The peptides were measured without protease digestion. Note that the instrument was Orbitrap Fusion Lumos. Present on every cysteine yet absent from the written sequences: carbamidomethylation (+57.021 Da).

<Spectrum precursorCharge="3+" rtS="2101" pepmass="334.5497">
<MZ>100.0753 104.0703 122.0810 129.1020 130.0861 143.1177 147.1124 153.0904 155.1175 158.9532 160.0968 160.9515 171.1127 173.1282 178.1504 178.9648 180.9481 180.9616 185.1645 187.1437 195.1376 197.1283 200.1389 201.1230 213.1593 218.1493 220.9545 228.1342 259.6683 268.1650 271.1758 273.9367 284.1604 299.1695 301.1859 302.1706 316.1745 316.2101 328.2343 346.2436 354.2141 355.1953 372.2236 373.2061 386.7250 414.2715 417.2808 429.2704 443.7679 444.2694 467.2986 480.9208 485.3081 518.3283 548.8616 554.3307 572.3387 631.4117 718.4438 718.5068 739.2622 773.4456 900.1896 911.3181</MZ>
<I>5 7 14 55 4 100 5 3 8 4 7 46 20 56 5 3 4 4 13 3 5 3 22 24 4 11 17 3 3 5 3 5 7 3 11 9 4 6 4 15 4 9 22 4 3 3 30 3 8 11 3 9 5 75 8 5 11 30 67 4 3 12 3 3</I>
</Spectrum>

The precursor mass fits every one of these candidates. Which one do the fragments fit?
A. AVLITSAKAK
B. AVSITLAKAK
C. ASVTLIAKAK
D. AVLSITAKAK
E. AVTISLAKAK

Answer: D, AVLSITAKAK. b and y ion matches: 6 for A, 7 for B, 4 for C, 10 for D and 5 for E.

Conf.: confident, 99%
What each peak is: 147.11 = y1 | 218.15 = y2 | 346.24 = y3 | 417.28 = y4 | 518.33 = y5 | 259.67 = y5++ | 631.41 = y6 | 316.21 = y6++ | 718.44 = y7 | 171.11 = b2 | 129.10 = y1-H2O | 130.09 = y1-NH3 | 200.14 = y2-H2O | 201.12 = y2-NH3 | 328.23 = y3-H2O | 143.12 = a2 | 185.16 = int. VL-CO | 213.16 = int. VL | 271.18 = int. AKA | 284.16 = int. SIT-H2O | 301.19 = int. TAK | 302.17 = int. SIT | 372.22 = int. TAKA | 373.21 = int. SITA | 414.27 = int. ITAK